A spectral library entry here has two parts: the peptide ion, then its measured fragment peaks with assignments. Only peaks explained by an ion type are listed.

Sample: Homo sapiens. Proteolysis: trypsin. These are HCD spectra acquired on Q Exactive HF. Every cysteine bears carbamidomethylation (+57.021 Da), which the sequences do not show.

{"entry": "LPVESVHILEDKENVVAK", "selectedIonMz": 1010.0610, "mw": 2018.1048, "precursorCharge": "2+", "ions": [[1394.760, 0.904, "y12"], [1257.705, 0.409, "y11"], [1144.603, 1.000, "y10"], [1031.549, 0.702, "y9"], [1001.548, 0.687, "parent-NH3²⁺"], [953.505, 0.228, "y17²⁺"], [928.478, 0.201, "b17-NH3²⁺"], [875.503, 0.703, "b8"], [787.467, 0.240, "y7"], [762.419, 0.958, "b7"], [697.882, 0.191, "y12²⁺"], [625.349, 0.186, "b6"], [607.354, 0.227, "b6-H2O"], [512.270, 0.171, "int PVESV"], [508.272, 0.179, "b5-H2O"], [439.257, 0.247, "b4"], [326.171, 0.416, "int PVE"], [317.218, 0.186, "y3"], [310.213, 0.199, "b3"], [218.150, 0.243, "y2"], [211.144, 0.251, "b2"], [200.139, 0.159, "y2-H2O"], [147.113, 0.196, "y1"]]}
Confidence in the match: confident, 99%

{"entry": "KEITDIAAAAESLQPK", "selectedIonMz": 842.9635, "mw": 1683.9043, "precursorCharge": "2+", "ions": [[1556.841, 0.137, "y15"], [1441.748, 0.193, "b14"], [1427.771, 0.204, "y14"], [1314.691, 0.447, "y13"], [1313.686, 0.121, "b13"], [1213.638, 0.248, "y12"], [1200.608, 0.208, "b12"], [1182.589, 0.095, "b12-H2O"], [1113.584, 0.106, "b11"], [1098.616, 0.278, "y11"], [985.529, 0.841, "y10"], [984.522, 0.119, "b10"], [914.499, 0.487, "y9"], [913.501, 0.211, "b9"], [834.449, 0.114, "parent-NH3²⁺"], [833.945, 0.097, "parent-H2O²⁺"], [825.434, 0.042, "b8-NH3"], [772.420, 0.279, "y7"], [771.430, 0.178, "b7"], [700.390, 0.314, "b6"], [682.375, 0.081, "b6-H2O"], [672.396, 0.145, "a6"], [587.303, 0.342, "b5"], [572.348, 0.206, "y5"], [569.293, 0.088, "b5-H2O"], [485.311, 0.074, "y4"], [472.277, 0.093, "b4"], [459.210, 0.088, "int EITD"], [454.269, 0.084, "b4-H2O"], [401.203, 0.100, "int TDIA"], [371.228, 0.268, "b3"], [371.191, 0.047, "int DIAA"], [355.196, 0.265, "y3-NH3"], [354.213, 0.231, "y3-H2O"], [353.217, 0.145, "b3-H2O"], [343.235, 0.045, "a3"], [330.166, 0.133, "int ITD"], [329.181, 0.041, "int SLQ"], [312.155, 0.045, "int ITD-H2O"], [258.145, 0.178, "b2"], [244.166, 1.000, "y2"], [243.134, 0.078, "int EI"], [242.149, 0.081, "int LQ"], [240.134, 0.390, "b2-H2O"], [226.155, 0.188, "y2-H2O"], [215.139, 0.129, "int IT"], [201.123, 0.085, "int SL"], [173.128, 0.147, "int SL-CO"], [147.113, 0.169, "y1"], [130.086, 0.073, "y1-NH3"], [129.102, 0.664, "y1-H2O"]]}
Confidence in the match: confident, 99%

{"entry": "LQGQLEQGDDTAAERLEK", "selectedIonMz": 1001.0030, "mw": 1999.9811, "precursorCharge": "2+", "ions": [[1759.851, 0.260, "y16"], [1574.774, 0.331, "y14"], [1461.677, 0.542, "y13"], [1444.657, 0.116, "y13-NH3"], [1332.644, 0.420, "y12"], [1315.625, 0.394, "y12-NH3"], [1204.577, 1.000, "y11"], [1147.560, 0.095, "y10"], [1032.529, 0.414, "y9"], [992.492, 0.281, "parent-NH3²⁺"], [991.993, 0.096, "parent-H2O²⁺"], [935.952, 0.197, "y17-NH3²⁺"], [917.508, 0.407, "y8"], [880.423, 0.378, "y16²⁺"], [745.422, 0.219, "y6"], [674.386, 0.095, "y5"], [545.341, 0.219, "y4"], [540.310, 0.070, "b5"], [512.316, 0.068, "a5"], [428.227, 0.075, "int AAER"], [427.232, 0.269, "b4"], [410.205, 0.186, "b4-NH3"], [314.145, 0.185, "int QGQ"], [299.171, 0.257, "b3"], [243.133, 0.058, "int LE"], [242.150, 0.524, "b2"], [225.123, 0.078, "b2-NH3"], [186.087, 0.330, "int QG"], [147.113, 0.077, "y1"]]}
Confidence in the match: confident, 99%